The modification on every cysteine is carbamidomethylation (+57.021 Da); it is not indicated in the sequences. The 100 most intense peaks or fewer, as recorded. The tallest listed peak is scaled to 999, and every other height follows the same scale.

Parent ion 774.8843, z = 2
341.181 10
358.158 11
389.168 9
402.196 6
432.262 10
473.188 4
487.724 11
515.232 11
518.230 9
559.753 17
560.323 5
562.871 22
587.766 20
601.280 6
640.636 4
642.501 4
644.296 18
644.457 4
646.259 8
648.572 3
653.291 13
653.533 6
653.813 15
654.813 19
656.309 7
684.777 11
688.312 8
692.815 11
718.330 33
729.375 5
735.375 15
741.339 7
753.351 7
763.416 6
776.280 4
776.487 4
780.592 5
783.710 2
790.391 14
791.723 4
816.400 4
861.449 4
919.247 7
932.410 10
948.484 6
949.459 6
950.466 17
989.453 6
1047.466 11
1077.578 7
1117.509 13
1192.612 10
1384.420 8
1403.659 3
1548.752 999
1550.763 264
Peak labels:
  432.262 y3
  560.323 y5
  861.449 y8
  948.484 y9
  653.813 y12²⁺
  718.330 y13²⁺
  358.158 b3
  473.188 b4
  601.280 b5
  688.312 b6
  989.453 b9
  1117.509 b11
  741.339 b7-H2O
  515.232 b10-NH3²⁺
  692.815 b13-H2O²⁺
  1548.752 precursor
Peptide call: LEDDKSAETGAWVK
Reliability: 0.80
Alternative assignments: none of these 0.20

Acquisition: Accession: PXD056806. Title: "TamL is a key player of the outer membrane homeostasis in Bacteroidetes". Sample species: Flavobacterium johnsoniae. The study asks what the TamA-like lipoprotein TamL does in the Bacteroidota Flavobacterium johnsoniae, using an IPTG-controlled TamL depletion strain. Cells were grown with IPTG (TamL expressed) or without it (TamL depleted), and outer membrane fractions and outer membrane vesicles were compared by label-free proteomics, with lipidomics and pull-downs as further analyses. Sample details: medium: CYE medium. The peptides come from proteins digested with trypsin. The mass spectrometer used for acquisition was timsTOF Pro.